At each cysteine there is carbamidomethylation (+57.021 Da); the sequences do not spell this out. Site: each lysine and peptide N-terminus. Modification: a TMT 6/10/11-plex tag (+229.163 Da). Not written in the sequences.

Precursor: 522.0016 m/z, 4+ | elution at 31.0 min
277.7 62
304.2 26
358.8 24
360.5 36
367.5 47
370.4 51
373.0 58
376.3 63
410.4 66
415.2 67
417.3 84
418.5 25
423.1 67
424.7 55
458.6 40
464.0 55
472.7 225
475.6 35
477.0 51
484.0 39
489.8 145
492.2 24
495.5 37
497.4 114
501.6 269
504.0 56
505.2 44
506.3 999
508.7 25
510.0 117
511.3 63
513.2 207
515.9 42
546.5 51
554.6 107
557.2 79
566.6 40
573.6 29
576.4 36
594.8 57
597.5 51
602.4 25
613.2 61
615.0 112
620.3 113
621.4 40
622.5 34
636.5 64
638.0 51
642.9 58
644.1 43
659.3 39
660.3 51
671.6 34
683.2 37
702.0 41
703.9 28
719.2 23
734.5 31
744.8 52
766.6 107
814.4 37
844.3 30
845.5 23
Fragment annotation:
304.2,y2
417.3,y3
814.4,y6
615.0,y9^2
766.6,b10^2
554.6,b7^2 or y4
Suggested sequence: HTEM(+15.99)IHNYMEHLER
Probability correct: 70%
Lower-ranked matches: HTEMIHNYM(+15.99)EHLER (30%)
The fragments leave the site open.
Source protein: C-Jun-amino-terminal kinase-interacting protein 4 (SPAG9, O60271) | Residues: 163-176 | Species: Homo sapiens

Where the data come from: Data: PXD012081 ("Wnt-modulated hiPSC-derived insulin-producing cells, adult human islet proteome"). Species sampled: Homo sapiens. The sample: run type: fraction series; material: hiPSC-derived pancreatic endocrine cells and adult pancreatic islets (mixed in TMT pool); extract: basic pH reversed-phase peptide fraction. Enzymatic digestion was performed using trypsin. Mass spectrometer: Orbitrap Fusion. Fragmentation method: CID. Fragment m/z values are accurate only to about 0.5.